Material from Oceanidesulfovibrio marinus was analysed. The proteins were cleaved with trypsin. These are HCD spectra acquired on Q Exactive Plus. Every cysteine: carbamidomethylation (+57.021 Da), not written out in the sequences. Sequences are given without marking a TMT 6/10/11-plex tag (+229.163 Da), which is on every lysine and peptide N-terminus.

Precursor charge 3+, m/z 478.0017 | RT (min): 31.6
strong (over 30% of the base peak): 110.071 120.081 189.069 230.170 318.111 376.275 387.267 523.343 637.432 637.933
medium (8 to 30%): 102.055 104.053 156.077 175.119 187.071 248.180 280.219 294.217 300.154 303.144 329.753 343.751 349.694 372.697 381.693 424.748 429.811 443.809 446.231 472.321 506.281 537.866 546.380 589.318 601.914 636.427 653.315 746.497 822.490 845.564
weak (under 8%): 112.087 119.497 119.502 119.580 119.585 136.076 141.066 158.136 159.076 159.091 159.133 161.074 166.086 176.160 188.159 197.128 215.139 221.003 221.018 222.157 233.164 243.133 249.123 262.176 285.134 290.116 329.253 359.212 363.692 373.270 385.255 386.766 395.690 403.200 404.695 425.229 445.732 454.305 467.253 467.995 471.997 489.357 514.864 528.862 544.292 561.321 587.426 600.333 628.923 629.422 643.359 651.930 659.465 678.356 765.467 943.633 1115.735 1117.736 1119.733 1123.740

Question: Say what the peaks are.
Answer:
m/z 376.28: y1 +K
m/z 489.36: y2 +L
m/z 546.38: y3 +G
m/z 659.47: y4 +L
m/z 746.50: y5 +S
m/z 845.56: y6 +V
m/z 587.43: b1 +K
m/z 294.22: b1^2
m/z 343.75: b2^2 +V
m/z 387.27: b3^2 +S
m/z 443.81: b4^2 +L
m/z 943.63: b5 +G
m/z 472.32: b5^2
m/z 528.86: b6^2 +L
m/z 472.00: precursor-18^3
m/z 230.17: tag ion

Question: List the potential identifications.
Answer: KVSLGLK
Est. probability: 99%

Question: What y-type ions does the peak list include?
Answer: y1, y2, y3, y4, y5 and y6.

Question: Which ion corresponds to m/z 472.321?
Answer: m/z 472.321 is due to b5^2, that is, the first 5 residues (KVSLG), charge 2+.